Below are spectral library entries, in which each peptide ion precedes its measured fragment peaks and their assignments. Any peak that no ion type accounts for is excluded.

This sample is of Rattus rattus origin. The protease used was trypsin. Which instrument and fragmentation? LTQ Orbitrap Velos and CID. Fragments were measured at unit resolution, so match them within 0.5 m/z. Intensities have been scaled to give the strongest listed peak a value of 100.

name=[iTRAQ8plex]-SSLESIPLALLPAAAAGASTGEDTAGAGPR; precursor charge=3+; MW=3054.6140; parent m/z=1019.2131
m/e,RA [%],ion
329.34,31.1,y3+
457.38,25.4,y5+
528.30,13.1,y6+
629.46,11.6,y7+
744.52,21.2,y8+
745.54,10.4,y8+ M+1
870.29,30.9,b15++
873.46,25.5,y9+
874.57,9.1,y9+ M+1
903.64,16.9,b6-H2O+
904.66,8.2,b6-H2O+ M+1
905.94,29.1,b16++
912.46,9.4,y10-H2O+
921.64,61.0,b6+
922.62,27.5,b6+ M+1
930.58,55.4,y10+
931.53,27.8,y10+ M+1
934.44,22.3,b17++
969.56,16.4,b18++
1031.61,25.8,y11+
1032.64,13.7,y11+ M+1
1100.59,8.6,y12-H2O+
1118.58,19.7,y12+
1119.57,17.4,y12+ M+1
1202.71,11.7,b9+
1228.62,12.3,y14-H2O+
1246.72,18.6,y14+
1247.71,17.2,y14+ M+1
1264.99,12.3,b24++
1300.50,30.9,b25++
1315.80,31.9,b10+
1316.81,29.2,b10+ M+1
1328.92,15.3,b26++
1355.52,9.1,b27-H2O++
1364.55,100.0,b27++
1393.00,13.0,b28++
1428.81,87.8,b11+
1429.87,68.2,b11+ M+1
END
Chance of being right: 99%

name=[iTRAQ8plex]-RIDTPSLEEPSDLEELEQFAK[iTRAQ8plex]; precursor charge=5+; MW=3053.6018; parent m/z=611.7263
m/e,RA [%],ion
451.41,48.8,y1+
452.38,9.7,y1+ M+1
487.95,12.6,b6++
522.35,47.4,y2+
523.36,9.6,y2+ M+1
544.50,28.6,b7++
649.37,9.9,y8++
669.31,12.9,y3+
670.32,5.1,y3+ M+1
673.39,100.0,b9++
689.34,4.9,b3+
822.94,19.3,b12++
855.40,57.5,y12++
999.43,9.1,b15-H2O++
1008.55,8.7,b15++
1041.08,4.0,y15++
END
Chance of being right: 99%

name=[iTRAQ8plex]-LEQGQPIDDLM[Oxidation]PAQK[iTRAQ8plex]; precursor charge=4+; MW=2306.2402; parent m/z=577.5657
m/e,RA [%],ion
366.75,11.0,b4++
374.51,26.4,y4++
418.43,11.7,b1+
419.45,1.5,b1+ M+1
430.96,9.6,b5++
451.43,11.0,y1+
452.41,1.7,y1+ M+1
535.97,2.3,b7++
547.35,13.3,b2+
548.34,2.5,b2+ M+1
619.24,3.8,y8++
650.56,3.9,y3+
675.31,11.3,b3+
676.27,3.7,b3+ M+1
707.37,3.7,b10++
724.42,100.0,y10++
732.29,2.1,b4+
747.26,11.6,y4+
748.26,3.7,y4+ M+1
780.88,9.0,b11++
END
Chance of being right: 99%